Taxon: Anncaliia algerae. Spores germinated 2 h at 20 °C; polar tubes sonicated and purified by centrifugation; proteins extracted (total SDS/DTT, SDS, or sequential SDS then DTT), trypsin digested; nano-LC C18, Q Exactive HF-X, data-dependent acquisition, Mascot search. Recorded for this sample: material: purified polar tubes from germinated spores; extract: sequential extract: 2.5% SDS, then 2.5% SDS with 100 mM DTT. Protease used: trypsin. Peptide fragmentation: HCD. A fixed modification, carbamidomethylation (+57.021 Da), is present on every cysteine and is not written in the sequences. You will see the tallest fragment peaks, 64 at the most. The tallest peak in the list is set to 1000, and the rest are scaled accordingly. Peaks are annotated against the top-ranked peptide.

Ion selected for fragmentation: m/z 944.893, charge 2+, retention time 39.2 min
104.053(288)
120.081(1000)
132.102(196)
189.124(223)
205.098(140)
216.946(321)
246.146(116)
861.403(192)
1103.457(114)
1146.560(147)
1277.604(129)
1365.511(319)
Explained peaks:
132.102,y1 +L
189.124,y2 +G
246.146,y3 +G
1103.457,b9
1365.511,b11 +FD
205.098,FG internal
104.053,imm(M)
120.081,imm(F)
Matches:
#1 KVEEEEDEDFDMFGGL: 90%
Elemental formula: C81H117N17O33S | Intensity explained: 75% | Residues whose order the peaks leave open: K1-D9, F10-D11, M12-F13